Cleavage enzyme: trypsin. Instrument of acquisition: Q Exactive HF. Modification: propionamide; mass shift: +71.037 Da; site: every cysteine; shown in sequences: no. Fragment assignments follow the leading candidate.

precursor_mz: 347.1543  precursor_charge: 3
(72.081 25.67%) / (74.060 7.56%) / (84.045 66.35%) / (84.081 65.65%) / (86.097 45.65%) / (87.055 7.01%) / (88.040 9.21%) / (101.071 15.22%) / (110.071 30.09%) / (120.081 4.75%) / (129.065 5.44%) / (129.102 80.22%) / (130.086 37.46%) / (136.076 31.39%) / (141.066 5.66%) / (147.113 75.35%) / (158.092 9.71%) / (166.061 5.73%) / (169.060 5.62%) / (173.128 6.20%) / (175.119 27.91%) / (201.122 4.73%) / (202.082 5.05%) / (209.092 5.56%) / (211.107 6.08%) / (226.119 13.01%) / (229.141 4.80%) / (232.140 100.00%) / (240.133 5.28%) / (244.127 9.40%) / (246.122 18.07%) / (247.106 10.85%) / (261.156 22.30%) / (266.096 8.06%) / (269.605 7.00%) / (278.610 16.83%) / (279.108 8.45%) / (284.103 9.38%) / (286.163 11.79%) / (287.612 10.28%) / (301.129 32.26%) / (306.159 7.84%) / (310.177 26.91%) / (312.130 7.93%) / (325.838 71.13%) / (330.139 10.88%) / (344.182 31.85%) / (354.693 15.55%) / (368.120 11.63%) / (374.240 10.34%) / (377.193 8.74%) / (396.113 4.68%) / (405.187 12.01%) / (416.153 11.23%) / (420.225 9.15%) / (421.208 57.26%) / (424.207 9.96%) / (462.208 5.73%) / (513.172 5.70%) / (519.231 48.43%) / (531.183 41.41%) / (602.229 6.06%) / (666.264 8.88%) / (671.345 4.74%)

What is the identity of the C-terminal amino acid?
Lysine (K).

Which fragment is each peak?
147.113 y1 +K, 74.060 y1²⁺, 310.177 y2 +Y, 301.129 b2 +YH, 416.153 b3 +D, 531.183 b4 +D, 266.096 b4²⁺, 602.229 b5 +A, 129.102 y1-H2O, 130.086 y1-NH3, 420.225 y3-H2O, 421.208 y3-NH3, 211.107 y3-NH3²⁺, 513.172 b4-H2O, 368.120 HDD internal, 84.045 Q-NH3 immonium, 84.081 K-NH3 immonium, 88.040 D immonium, 101.071 Q immonium, 110.071 H immonium, 136.076 Y immonium

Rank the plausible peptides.
YHDDAQYK (firm, 99%)